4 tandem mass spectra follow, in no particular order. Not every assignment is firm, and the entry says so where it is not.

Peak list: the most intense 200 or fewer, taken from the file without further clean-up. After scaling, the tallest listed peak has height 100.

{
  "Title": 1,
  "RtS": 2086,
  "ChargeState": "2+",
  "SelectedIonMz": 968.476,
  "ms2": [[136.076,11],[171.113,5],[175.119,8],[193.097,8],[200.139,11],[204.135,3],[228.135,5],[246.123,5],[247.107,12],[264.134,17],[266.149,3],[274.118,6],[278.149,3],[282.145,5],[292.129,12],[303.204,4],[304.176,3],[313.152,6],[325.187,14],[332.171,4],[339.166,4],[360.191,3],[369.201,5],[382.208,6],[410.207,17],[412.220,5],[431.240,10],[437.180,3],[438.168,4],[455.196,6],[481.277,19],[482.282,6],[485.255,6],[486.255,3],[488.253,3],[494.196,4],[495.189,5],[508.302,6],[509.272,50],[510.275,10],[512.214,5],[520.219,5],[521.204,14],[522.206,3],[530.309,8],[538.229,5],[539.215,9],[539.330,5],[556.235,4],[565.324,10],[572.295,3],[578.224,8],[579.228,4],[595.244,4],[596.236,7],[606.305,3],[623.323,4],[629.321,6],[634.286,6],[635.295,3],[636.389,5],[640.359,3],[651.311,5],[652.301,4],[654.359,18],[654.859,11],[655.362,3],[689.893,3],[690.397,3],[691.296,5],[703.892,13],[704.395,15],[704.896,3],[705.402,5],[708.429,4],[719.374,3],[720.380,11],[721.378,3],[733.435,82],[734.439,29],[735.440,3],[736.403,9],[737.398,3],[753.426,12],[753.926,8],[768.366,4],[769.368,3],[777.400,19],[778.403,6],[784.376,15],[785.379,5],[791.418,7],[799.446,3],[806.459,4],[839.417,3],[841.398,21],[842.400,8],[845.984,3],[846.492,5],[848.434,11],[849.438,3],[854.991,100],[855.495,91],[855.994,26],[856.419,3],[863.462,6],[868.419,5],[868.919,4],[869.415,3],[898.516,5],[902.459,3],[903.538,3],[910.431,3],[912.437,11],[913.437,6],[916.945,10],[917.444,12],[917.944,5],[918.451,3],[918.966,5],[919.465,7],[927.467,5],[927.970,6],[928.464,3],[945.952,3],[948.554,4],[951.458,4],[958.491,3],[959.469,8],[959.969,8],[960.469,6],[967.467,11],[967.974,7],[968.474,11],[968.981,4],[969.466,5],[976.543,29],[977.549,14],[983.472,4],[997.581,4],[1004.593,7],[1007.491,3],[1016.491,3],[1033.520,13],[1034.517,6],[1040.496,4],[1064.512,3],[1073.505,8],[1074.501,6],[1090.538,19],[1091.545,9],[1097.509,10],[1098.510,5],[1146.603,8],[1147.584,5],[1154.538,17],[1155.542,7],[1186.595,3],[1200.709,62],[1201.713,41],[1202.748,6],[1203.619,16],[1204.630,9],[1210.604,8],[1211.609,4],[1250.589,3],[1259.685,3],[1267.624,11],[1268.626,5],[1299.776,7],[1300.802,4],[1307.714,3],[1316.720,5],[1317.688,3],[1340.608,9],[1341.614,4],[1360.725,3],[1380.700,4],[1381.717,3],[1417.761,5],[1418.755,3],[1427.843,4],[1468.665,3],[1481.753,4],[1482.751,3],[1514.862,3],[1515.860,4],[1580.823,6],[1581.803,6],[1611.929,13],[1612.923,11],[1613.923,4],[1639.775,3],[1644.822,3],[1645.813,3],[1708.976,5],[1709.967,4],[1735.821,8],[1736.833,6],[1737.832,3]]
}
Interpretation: QYYTLLNQAPDM(+15.99)LH(+57.02)R
How sure: 75%
Next best: none found
Precursor neutral mass: 1934.937 Da
Assigned peaks:
841.398 → y6
777.400 → y6-CH4SO
1090.538 → y9-CH4SO
264.134 → a2
1154.538 → y9
1203.619 → y10-CH4SO
292.129 → b2
1267.624 → y10
848.434 → y7-CH4SO
912.437 → y7
968.474 → precursor++
136.076 → Y immonium
565.324 → y4-CH4SO
1204.630 → y10-CH4SO 13C
1091.545 → y9-CH4SO 13C
539.215 → b4-NH3
175.119 → y1
959.469 → precursor-H2O++
842.400 → y6 13C
959.969 → precursor-H2O++ 13C
1155.542 → y9 13C
1580.823 → y13-CH4SO
455.196 → b3
913.437 → y7 13C
629.321 → y4
274.118 → b2-H2O
778.403 → y6-CH4SO 13C
960.469 → precursor-H2O++ 13C2
538.229 → b4-H2O
651.311 → b5-H2O
369.201 → y2
1417.761 → y12-CH4SO
1268.626 → y10 13C
556.235 → b4
1481.753 → y12
1040.496 → y8
1380.700 → y11
652.301 → b5-NH3
968.981 → precursor++ 13C
438.168 → b3-NH3
1418.755 → y12-CH4SO 13C
1645.813 → y13 13C
1644.822 → y13
849.438 → y7-CH4SO 13C
1007.491 → b8-NH3
1250.589 → y10-NH3
437.180 → b3-H2O
1482.751 → y12 13C

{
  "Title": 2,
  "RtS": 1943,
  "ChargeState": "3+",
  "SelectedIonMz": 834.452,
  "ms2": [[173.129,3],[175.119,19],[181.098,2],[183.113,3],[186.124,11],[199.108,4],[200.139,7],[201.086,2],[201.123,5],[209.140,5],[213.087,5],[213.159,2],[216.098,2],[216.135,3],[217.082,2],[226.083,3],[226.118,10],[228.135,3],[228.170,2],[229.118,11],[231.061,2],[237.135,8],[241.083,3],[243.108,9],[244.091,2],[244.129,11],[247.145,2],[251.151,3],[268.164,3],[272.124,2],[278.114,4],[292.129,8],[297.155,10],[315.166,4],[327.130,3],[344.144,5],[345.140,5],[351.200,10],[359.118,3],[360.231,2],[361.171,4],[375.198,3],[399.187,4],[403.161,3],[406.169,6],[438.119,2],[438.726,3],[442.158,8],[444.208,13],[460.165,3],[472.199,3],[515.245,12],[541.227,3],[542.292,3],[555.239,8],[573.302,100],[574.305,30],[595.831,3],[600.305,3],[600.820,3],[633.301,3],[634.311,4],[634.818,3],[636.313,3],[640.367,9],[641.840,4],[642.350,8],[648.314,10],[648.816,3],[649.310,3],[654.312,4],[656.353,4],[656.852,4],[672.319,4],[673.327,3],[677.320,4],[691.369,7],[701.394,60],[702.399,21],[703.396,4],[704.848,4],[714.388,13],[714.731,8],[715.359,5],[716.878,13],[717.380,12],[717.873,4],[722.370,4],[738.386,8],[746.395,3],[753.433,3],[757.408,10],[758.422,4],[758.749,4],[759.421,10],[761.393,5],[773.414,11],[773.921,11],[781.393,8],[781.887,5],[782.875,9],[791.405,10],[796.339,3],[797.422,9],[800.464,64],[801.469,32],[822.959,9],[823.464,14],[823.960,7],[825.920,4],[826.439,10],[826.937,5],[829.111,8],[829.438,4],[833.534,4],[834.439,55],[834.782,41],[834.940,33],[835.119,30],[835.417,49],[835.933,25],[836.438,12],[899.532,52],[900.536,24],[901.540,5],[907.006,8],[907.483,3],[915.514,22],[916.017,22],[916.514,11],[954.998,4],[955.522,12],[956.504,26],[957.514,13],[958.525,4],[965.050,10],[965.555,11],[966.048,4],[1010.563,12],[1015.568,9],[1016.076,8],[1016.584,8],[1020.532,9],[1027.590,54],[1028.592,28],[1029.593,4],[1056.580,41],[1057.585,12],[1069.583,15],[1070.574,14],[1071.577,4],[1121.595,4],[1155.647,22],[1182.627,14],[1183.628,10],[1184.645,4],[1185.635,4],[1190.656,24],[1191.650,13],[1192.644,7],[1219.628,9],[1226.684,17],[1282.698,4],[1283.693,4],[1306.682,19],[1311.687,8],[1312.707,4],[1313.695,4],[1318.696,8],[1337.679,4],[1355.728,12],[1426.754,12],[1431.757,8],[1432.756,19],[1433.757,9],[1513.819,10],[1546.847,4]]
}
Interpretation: IDDQTVK(+57.02)VINQYQVVKPTAER
How sure: 90%
Next best: none found
Molecular formula: C109H181N31O36
Monoisotopic mass: 2500.3286 Da
Organism: Homo sapiens
Precursor neutral mass: 2500.334 Da
Assigned peaks:
573.302 → y5
800.464 → y7
701.394 → y6
1027.590 → y9
899.532 → y8
801.469 → y7 13C
574.305 → y5 13C
1028.592 → y9 13C
956.504 → b8
900.536 → y8 13C
1190.656 → y10
916.017 → y15++ 13C
915.514 → y15++
702.399 → y6 13C
175.119 → y1
1432.756 → y12
1069.583 → b9
823.464 → y14++ 13C
957.514 → b8 13C
444.208 → a4
716.878 → y12++
1191.650 → y10 13C
1010.563 → y9-NH3
717.380 → y12++ 13C
916.514 → y15++ 13C2
773.921 → y13++ 13C
229.118 → b2
965.555 → y16++ 13C
773.414 → y13++
351.200 → y6++
965.050 → y16++
243.108 → int(NQ)
1433.757 → y12 13C
1015.568 → y17++
822.959 → y14++
1318.696 → y11
1016.076 → y17++ 13C
907.006 → y15-NH3++
555.239 → b5-H2O
1311.687 → b11
1016.584 → y17++ 13C2
292.129 → int(QY)
1192.644 → y10 13C2
200.139 → int(IN-CO)
823.960 → y14++ 13C2
406.169 → int(NQY)
201.123 → a2
901.540 → y8 13C2
345.140 → int(DQT)
344.144 → b3
1283.693 → a11
1185.635 → y20-H2O++
656.353 → b11++
199.108 → int(PT)
958.525 → b8 13C2
1029.593 → y9 13C2
703.396 → y6 13C2
672.319 → b6
656.852 → b11++ 13C
966.048 → y16++ 13C2
399.187 → int(PTAE)
654.312 → b6-H2O
472.199 → b4
359.118 → int(DDQ)
595.831 → y10++
460.165 → int(DDQT)
673.327 → b6 13C
228.135 → int(IN)
375.198 → y3
327.130 → int(DQT-H2O)
244.091 → int(DQ)
201.086 → int(AE)
231.061 → int(DD)
228.170 → int(VK)
216.098 → int(DQ-CO)
213.159 → int(VI)
181.098 → int(PT-H2O)

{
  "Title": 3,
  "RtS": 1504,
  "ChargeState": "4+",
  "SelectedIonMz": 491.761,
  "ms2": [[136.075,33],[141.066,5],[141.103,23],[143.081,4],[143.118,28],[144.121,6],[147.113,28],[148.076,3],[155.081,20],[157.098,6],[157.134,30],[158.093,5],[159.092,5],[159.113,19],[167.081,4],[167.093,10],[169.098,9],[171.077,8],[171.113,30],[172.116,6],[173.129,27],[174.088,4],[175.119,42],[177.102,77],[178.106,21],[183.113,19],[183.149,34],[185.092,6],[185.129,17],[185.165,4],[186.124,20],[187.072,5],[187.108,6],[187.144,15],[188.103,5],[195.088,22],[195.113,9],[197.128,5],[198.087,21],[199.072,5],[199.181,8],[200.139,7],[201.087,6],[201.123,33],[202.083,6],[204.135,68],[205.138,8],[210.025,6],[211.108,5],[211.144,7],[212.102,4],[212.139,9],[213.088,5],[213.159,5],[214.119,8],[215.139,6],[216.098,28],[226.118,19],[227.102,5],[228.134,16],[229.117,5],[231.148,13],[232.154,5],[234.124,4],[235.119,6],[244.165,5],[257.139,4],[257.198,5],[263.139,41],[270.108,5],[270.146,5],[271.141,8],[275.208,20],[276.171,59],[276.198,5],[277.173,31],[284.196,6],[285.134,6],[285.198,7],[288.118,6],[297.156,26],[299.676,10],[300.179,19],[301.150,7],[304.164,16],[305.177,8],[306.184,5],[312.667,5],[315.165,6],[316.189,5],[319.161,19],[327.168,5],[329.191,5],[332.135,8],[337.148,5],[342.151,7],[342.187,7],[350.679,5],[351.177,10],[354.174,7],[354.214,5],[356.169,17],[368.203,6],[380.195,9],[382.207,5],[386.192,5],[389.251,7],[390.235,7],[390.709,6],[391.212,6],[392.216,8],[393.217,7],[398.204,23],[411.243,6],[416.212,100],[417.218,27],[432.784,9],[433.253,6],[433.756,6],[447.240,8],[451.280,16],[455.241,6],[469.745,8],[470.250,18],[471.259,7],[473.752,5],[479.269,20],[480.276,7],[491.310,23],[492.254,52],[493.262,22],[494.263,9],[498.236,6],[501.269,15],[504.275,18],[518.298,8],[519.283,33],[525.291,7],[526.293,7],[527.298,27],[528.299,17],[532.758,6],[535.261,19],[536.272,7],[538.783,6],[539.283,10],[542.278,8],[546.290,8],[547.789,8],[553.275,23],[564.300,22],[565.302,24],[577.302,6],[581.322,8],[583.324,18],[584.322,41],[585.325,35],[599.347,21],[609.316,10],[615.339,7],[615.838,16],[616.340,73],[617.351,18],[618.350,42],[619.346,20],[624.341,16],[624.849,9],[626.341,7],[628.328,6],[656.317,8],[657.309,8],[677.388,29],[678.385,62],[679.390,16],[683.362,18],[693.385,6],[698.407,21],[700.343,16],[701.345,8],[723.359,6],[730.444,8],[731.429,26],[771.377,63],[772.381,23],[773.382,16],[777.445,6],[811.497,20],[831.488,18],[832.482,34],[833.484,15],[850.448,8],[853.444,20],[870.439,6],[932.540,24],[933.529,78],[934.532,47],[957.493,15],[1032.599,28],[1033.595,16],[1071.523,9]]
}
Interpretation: (+57.02)-VKGHFGPINSVAFHPDGK
How sure: 40%
Next best: VKGH(+57.02)FGPINSVAFHPDGK - 15%; VK(+57.02)GHFGPINSVAFHPDGK - 15%
The fragments leave the site open.
Precursor neutral mass: 1963.015 Da
Assigned peaks, taking the likeliest candidate:
416.212 → y4
204.135 → y2
771.377 → y7
147.113 → y1
417.218 → y4 13C
297.156 → int(INS-H2O)
398.204 → y4-H2O
553.275 → y5
772.381 → y7 13C
479.269 → b4
186.124 → y2-H2O
319.161 → y3
535.261 → y5-H2O
504.275 → b9++
683.362 → b6
470.250 → int(KGHF)
451.280 → a4
773.382 → y7 13C2
700.343 → y6
609.316 → b5-NH3
539.283 → b10-NH3++
1071.523 → y10
547.789 → b10++
701.345 → y6 13C
205.138 → y2 13C
342.187 → b6++
626.341 → b5
536.272 → y10++
301.150 → y3-H2O
480.276 → b4 13C
471.259 → b13+++
870.439 → y8
315.165 → int(INS)
157.098 → b1
455.241 → int(VAFH)
390.709 → b7++
391.212 → b7++ 13C
187.108 → y2-NH3
538.783 → b10-H2O++
382.207 → int(GPIN)
257.198 → a2
270.108 → int(PDG)
386.192 → y7++
350.679 → y6++

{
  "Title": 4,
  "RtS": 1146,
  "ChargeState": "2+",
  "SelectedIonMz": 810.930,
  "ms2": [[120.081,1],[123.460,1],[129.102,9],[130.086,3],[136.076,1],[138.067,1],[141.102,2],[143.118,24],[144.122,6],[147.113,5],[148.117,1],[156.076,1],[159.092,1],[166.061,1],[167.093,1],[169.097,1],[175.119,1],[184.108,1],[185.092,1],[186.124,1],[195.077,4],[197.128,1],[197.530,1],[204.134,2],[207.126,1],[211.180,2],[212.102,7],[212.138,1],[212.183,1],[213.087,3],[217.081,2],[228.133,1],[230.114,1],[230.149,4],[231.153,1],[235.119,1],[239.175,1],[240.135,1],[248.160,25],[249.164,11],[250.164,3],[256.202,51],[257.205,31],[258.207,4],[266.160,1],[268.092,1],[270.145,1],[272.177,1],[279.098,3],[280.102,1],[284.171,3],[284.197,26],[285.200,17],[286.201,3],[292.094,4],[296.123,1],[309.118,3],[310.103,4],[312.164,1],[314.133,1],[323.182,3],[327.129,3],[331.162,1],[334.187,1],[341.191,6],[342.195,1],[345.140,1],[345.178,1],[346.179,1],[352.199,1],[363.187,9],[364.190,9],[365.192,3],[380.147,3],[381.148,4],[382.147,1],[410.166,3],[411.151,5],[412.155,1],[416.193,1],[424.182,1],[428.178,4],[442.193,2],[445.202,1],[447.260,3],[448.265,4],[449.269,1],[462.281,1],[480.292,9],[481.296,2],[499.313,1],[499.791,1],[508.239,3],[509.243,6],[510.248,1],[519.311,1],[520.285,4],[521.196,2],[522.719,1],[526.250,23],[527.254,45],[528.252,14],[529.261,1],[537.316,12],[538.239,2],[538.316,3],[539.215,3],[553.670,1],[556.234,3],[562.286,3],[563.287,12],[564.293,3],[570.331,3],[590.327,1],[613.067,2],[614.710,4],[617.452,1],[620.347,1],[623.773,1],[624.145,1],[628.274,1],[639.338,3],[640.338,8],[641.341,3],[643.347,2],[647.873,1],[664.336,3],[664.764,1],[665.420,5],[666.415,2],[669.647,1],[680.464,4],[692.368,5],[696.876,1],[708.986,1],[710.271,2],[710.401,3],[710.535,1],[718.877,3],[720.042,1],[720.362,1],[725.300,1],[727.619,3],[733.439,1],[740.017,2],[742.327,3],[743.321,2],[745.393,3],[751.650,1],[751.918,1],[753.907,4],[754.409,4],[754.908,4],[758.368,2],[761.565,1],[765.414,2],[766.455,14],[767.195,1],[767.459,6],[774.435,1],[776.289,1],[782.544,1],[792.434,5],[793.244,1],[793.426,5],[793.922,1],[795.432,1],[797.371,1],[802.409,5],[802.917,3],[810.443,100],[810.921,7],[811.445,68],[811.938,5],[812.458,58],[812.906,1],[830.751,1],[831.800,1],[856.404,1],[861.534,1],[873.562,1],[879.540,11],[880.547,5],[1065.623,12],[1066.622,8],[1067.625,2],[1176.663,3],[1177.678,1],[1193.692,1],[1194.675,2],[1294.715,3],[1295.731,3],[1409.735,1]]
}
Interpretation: NPDTQWITKPVH(+57.02)K
How sure: 70%
Next best: none found
Precursor neutral mass: 1619.845 Da
Assigned peaks:
766.455 → y6
1065.623 → y8
537.316 → y4
879.540 → y7
129.102 → y1-H2O
1066.622 → y8 13C
212.102 → b2
341.191 → y2
767.459 → y6 13C
411.151 → b4-NH3
147.113 → y1
880.547 → y7 13C
665.420 → y5
802.409 → precursor-NH3++
520.285 → y4-NH3
753.907 → y12++
754.908 → y12++ 13C2
310.103 → b3-NH3
195.077 → b2-NH3
754.409 → y12++ 13C
428.178 → b4
538.316 → y4 13C
802.917 → precursor-NH3++ 13C
1176.663 → y9-NH3
309.118 → b3-H2O
410.166 → b4-H2O
130.086 → y1-NH3
556.234 → b5
1294.715 → y10
742.327 → b6
745.393 → y12-NH3++
539.215 → b5-NH3
323.182 → y2-H2O
327.129 → b3
1067.625 → y8 13C2
442.193 → int(PDTQ)
184.108 → a2
1409.735 → y11
628.274 → int(PDTQW)
725.300 → b6-NH3
647.873 → y10++
1193.692 → y9
696.876 → y11-NH3++
861.534 → y7-H2O
345.140 → int(DTQ)
314.133 → int(PDT)
416.193 → int(TQW)
159.092 → W immonium
412.155 → b4-NH3 13C
296.123 → int(PDT-H2O)
342.195 → y2 13C
148.117 → y1 13C

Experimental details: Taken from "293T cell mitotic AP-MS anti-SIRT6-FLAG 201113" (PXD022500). Species sampled: Homo sapiens. Sample details: strain: HEK293T; material: cells; treatment: paclitaxel (mitotic arrest); time: mitosis; medium: DMEM with 10% fetal bovine serum; extract: anti-FLAG immunoprecipitation, in-gel digest. The digesting enzyme was trypsin. Which instrument and fragmentation? Q Exactive HF and HCD.